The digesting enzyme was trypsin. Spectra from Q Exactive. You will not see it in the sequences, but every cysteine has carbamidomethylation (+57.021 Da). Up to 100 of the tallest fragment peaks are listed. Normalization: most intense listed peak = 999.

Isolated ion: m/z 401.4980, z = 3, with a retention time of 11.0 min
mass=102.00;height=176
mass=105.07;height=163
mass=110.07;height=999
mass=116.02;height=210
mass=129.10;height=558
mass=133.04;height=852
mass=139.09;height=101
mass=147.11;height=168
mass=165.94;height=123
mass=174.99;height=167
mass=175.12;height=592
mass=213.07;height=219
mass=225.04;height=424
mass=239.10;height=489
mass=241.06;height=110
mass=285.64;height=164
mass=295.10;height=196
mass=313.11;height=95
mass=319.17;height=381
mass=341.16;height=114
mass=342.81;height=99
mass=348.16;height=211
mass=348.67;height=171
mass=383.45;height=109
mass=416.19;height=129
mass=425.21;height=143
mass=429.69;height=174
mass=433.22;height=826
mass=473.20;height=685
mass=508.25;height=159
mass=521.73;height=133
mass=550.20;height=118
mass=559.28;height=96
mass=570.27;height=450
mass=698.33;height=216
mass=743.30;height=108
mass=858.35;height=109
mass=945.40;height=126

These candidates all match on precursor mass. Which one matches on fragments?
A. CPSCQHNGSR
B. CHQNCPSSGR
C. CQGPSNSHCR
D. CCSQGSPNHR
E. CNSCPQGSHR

A, that is, CPSCQHNGSR.

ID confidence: high
Fragment ions: imm(H) = 110.07, a1 = 133.04, y1 = 175.12, y5²⁺ = 285.64, y3 = 319.17, y6-NH3²⁺ = 341.16, y9³⁺ = 348.16, y4-NH3 = 416.19, y7²⁺ = 429.69, y4 = 433.22, y8²⁺ = 473.20, y9²⁺ = 521.73, y5 = 570.27, y6 = 698.33, y7 = 858.35, y8 = 945.40